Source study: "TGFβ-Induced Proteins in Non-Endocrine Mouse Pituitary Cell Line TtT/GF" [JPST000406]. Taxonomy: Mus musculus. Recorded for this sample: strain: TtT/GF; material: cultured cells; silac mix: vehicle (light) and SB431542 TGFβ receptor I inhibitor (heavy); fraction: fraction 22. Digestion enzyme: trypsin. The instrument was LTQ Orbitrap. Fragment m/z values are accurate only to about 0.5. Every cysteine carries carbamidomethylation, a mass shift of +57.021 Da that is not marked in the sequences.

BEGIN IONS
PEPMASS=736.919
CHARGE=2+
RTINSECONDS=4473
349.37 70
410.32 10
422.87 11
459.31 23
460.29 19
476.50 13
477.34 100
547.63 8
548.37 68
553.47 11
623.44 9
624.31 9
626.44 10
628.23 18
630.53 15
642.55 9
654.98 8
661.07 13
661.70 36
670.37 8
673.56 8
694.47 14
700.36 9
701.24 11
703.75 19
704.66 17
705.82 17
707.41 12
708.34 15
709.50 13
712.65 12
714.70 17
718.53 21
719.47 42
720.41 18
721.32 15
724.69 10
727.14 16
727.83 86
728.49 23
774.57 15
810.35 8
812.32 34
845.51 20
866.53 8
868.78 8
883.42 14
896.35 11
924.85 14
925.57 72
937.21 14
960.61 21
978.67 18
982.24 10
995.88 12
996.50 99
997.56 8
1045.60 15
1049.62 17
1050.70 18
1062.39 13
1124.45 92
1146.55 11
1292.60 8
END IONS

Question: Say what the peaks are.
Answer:
349.37,y3 +PAR(+6)
477.34,y4 +Q
548.37,y5 +A
661.70,y6 +I
774.57,y7 +L
845.51,y8 +A
960.61,y9 +D
1146.55,y10 +W
628.23,b6
812.32,b8 +AL
925.57,b9 +I
996.50,b10 +A
1124.45,b11 +Q
1292.60,b13 +PA
459.31,y4-H2O
978.67,b10-H2O
727.83,precursor-H2O++
997.56,b10 isotope

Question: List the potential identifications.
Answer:
1) LAAAWDALIAQPAR(+6), 0.99

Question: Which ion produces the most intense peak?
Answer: m/z 477.34 represents y4, namely the last 4 residues (QPAR), charge 1+.

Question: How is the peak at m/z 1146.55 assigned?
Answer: The m/z 1146.55 peak is y10, meaning the last 10 residues (WDALIAQPAR), charge 1+.

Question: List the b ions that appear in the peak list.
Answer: b6, b8, b9, b10, b11 and b13.